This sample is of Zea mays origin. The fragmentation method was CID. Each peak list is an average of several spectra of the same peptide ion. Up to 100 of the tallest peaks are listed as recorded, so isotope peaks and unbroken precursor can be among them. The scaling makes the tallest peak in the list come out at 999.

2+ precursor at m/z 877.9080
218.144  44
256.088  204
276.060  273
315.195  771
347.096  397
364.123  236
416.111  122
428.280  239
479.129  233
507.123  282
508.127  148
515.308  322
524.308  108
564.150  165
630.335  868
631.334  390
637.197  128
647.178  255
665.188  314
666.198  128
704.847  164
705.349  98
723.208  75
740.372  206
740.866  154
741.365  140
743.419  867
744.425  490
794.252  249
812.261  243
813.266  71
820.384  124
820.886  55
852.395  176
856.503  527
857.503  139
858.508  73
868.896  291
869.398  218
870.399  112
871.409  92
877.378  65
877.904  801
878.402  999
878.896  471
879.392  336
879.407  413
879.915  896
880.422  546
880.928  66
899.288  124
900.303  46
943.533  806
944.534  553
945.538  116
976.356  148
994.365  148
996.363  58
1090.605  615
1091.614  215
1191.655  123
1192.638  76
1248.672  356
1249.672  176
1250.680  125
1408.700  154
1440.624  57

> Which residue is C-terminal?
The residue is lysine (K).

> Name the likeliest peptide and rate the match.
DC(+57.02)AC(+57.02)GTFSIIN(+0.98)SLPAK
Reliability: firm
Not ruled out: none close

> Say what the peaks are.
- y2, 218.144
- y3, 315.195
- y4, 428.280
- y5, 515.308
- y6, 630.335
- y7, 743.419
- y8, 856.503
- y9, 943.533
- y10, 1090.605
- y11, 1191.655
- y12, 1248.672
- y13, 1408.700
- y13^2, 704.847
- y14^2, 740.372
- y15^2, 820.384
- b2, 276.060
- b3, 347.096
- b4, 507.123
- b5, 564.150
- b6, 665.188
- b7, 812.261
- b8, 899.288
- b13, 1440.624
- b6-18, 647.178
- b7-18, 794.252
- b9-18, 994.365
- a4, 479.129
- a6, 637.197
- parent-18^2, 868.896
- parent^2, 877.904
- b4 iso1, 508.127
- y6 iso1, 631.334
- b6 iso1, 666.198
- y13^2 iso1, 705.349
- y14^2 iso1, 740.866
- y14^2 iso2, 741.365
- y7 iso1, 744.425
- b7 iso1, 813.266
- y15^2 iso1, 820.886
- y8 iso1, 857.503
- y8 iso2, 858.508
- parent-18^2 iso1, 869.398
- parent^2 iso1, 878.402
- parent^2 iso2, 878.896
- parent^2 iso3, 879.392
- parent^2 iso3, 879.407
- b8 iso1, 900.303
- y9 iso1, 944.534
- y9 iso2, 945.538
- y10 iso1, 1091.614
- y11 iso1, 1192.638
- y12 iso1, 1249.672
- y12 iso2, 1250.680

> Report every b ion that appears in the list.
b2, b3, b4, b5, b6, b7, b8 and b13.

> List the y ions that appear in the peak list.
y2, y3, y4, y5, y6, y7, y8, y9, y10, y11, y12, y13, y14 and y15.

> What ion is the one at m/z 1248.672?
That peak, m/z 1248.672, is y12: the last 12 residues (GTFSIINSLPAK), charge 1+.